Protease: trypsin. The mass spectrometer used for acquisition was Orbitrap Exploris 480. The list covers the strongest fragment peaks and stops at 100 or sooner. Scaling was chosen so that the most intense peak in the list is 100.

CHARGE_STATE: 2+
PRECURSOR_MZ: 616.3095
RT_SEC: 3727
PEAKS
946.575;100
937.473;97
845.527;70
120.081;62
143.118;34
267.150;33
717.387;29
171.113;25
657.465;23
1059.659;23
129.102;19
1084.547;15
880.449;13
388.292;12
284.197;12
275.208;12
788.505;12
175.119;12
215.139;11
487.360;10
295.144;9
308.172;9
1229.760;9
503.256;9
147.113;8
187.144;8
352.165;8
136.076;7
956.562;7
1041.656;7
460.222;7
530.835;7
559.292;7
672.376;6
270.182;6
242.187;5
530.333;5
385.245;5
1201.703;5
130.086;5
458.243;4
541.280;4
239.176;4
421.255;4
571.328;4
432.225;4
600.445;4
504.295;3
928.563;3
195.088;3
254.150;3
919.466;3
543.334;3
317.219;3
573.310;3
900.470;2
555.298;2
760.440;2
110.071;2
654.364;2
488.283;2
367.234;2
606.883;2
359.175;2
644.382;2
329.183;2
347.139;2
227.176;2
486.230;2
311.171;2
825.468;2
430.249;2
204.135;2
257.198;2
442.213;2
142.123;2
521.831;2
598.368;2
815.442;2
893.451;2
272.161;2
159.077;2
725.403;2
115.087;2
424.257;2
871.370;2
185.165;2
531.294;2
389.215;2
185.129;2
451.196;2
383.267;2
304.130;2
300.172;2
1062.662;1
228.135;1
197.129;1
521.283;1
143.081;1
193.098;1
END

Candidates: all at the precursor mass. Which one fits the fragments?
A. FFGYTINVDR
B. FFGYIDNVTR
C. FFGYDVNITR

A

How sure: 99%
Identified fragments: [(175.119, "y1 +R"), (389.215, "y3 +VD"), (503.256, "y4 +N"), (717.387, "y6 +TI"), (880.449, "y7 +Y"), (937.473, "y8 +G"), (1084.547, "y9 +F"), (295.144, "b2 +FF"), (352.165, "b3 +G"), (486.230, "y4-NH3"), (919.466, "y8-H2O"), (267.150, "a2"), (311.171, "int TIN-H2O"), (329.183, "int TIN"), (120.081, "immonium F"), (136.076, "immonium Y")]
Probably mixed in: GLLTGMGIVLKK (2+), giving y1 147.113, b2 171.113, y2 275.208, b3 284.197, b4 385.245, y3 388.292, y4 487.360, b6 573.310, y5 600.445, y6 657.465, y7 788.505, y8 845.527, y9 946.575, y10 1059.659